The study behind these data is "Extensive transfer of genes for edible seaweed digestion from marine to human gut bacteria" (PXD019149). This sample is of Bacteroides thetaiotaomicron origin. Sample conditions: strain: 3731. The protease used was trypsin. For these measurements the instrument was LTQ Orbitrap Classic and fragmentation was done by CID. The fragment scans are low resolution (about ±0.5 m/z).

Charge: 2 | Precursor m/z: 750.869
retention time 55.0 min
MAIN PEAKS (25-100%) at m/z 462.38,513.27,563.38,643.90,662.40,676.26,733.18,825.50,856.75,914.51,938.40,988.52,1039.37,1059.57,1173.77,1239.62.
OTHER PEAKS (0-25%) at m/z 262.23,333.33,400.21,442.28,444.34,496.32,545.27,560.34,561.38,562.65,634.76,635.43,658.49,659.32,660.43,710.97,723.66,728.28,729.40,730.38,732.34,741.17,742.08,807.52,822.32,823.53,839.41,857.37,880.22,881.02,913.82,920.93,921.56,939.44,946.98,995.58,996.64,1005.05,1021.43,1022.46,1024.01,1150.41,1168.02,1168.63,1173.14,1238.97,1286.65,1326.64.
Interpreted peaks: 262.23 y2+, 333.33 y3+, 462.38 y4+, 563.38 y5+, 662.40 y6+, 825.50 y7+, 988.52 y8+, 1059.57 y9+, 1173.77 y10+, 1286.65 y11+, 643.90 y11++, 442.28 b4+, 513.27 b5+, 676.26 b6+, 839.41 b7+, 938.40 b8+, 1168.63 b10+, 1239.62 b11+, 1326.64 b12+, 444.34 y4-H2O+, 545.27 y5-H2O+, 807.52 y7-H2O+, 496.32 b5-NH3+, 658.49 b6-H2O+, 659.32 b6-NH3+, 822.32 b7-NH3+, 921.56 b8-NH3+, 742.08 parent-H2O++, 660.43 b6-NH3+ 13C, 939.44 b8+ 13C
Best match: DVINAYYVTEASR - 99%
Modifications: none
Share of listed intensity explained: 69%
Bond coverage: 11 of 12
Observed mass: 1499.723 Da